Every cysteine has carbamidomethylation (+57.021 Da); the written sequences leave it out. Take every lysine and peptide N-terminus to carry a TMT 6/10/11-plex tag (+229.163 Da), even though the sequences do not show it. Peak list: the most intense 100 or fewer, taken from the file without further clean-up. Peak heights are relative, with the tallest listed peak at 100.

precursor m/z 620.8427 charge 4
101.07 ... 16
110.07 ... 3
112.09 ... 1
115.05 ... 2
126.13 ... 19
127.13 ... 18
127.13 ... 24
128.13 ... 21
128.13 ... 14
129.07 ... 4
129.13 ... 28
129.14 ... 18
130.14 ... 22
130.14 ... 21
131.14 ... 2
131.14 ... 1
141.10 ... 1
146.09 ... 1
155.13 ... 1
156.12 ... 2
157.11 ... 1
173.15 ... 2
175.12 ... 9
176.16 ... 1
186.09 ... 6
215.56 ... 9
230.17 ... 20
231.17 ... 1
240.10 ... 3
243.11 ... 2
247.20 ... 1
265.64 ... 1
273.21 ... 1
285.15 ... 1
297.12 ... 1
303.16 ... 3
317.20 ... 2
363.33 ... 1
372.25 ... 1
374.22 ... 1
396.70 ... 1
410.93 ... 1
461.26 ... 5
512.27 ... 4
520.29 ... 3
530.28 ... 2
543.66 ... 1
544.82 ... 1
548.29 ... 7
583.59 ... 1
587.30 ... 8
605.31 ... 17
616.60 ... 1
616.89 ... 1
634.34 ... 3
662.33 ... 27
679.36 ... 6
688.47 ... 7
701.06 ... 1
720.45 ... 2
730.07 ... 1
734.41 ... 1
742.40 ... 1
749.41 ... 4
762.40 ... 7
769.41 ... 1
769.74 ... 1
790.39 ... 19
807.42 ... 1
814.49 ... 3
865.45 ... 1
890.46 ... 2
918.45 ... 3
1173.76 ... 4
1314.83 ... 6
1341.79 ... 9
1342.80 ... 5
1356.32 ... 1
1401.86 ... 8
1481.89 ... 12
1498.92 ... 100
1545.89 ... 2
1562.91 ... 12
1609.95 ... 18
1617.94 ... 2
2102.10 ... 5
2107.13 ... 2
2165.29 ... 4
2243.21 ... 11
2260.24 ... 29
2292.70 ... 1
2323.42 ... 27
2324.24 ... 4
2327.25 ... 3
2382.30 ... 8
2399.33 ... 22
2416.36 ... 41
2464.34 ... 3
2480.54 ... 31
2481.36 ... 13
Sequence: SGSSGGQQPSGM[Oxidation]KEGVKR
Confidence: 0.99
Mods: oxidation on M12
Elemental formula: C94[13C]12H181N28[15N]3O34S
Monoisotopic mass: 2479.3422 Da
Mass error: -0.2 ppm
Bonds covered: 10 of 17
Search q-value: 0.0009
Precursor neutral mass: 2479.342 Da
Identified fragments:
ion	m/z
y(1)	175.12
y(4)	688.47
y(10)	1562.91
y(16)	2107.13
b(1)	317.20
b(2)	374.22
b(3)	461.26
b(4)	548.29
b(5)	605.31
b(6)	662.33
b(7)	790.39
b(8)	918.45
b(17)^3+	769.41
y(1)-H2O	157.11
y(8)-CH4SO	1314.83
y(9)-CH4SO	1401.86
y(10)-CH4SO	1498.92
y(10)-NH3	1545.89
b(4)-H2O	530.28
b(5)-H2O	587.30
a(4)	520.29
a(6)	634.34
a(7)	762.40
a(8)	890.46
internal-GGQ	243.11
imm. Q	101.07
imm. R-NH3	112.09
tag ion	230.17
reporter ion	126.13
reporter ion	127.13
reporter ion	127.13
reporter ion	128.13
reporter ion	128.13
reporter ion	129.13
reporter ion	129.14
reporter ion	130.14
reporter ion	130.14
reporter ion	131.14
reporter ion	131.14
tag ion M+1	231.17

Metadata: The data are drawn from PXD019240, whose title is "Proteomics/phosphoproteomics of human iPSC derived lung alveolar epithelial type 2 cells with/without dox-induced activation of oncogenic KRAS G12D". Source organism: Homo sapiens. The sample: strain: iPSC line with NKX2-1 GFP and SFTPC tdTomato reporters; material: iPSC-derived alveolar epithelial type 2 cells; genotype: doxycycline-inducible KRAS G12D in AAVS1; extract: whole proteome; tmt mix: doxycycline vs vehicle. For digestion, trypsin was used. Instrument: Q Exactive HF-X. Fragment m/z values are singly charged equivalents where a charge could be assigned, and as recorded otherwise.